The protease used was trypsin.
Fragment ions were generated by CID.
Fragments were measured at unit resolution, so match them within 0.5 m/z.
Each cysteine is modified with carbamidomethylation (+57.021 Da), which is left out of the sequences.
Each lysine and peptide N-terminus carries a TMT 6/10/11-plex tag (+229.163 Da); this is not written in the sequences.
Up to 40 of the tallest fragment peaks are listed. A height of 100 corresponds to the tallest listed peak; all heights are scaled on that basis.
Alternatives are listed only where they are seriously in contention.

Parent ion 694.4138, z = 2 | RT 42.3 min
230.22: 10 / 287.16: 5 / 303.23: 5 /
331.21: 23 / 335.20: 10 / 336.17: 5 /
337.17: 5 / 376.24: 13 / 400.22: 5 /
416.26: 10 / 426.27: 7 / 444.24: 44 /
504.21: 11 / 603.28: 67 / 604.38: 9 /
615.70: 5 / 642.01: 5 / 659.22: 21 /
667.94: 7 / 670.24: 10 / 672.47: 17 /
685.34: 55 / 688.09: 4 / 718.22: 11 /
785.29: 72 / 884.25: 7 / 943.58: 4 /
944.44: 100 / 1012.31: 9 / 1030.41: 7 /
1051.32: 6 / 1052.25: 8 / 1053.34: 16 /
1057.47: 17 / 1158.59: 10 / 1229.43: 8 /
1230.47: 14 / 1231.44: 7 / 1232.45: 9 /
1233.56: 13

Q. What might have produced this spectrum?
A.
* TLPEDVQK, secure, 99%

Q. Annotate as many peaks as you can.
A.
y1 +K: 376.24
y2 +Q: 504.21
y3 +V: 603.28
y4 +D: 718.22
y6 +PE: 944.44
y7 +L: 1057.47
b1 +T: 331.21
b2 +L: 444.24
b4 +PE: 670.24
b5 +D: 785.29
b6 +V: 884.25
b7 +Q: 1012.31
b2-18: 426.27
a1: 303.23
a2: 416.26
parent-18^2+: 685.34
y3 isotope: 604.38

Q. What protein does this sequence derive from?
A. Potassium channel subfamily K member 10 (Kcnk10, Q8BUW1), residues 461 to 468.

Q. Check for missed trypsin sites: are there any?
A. No.

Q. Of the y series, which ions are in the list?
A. y1, y2, y3, y4, y6 and y7.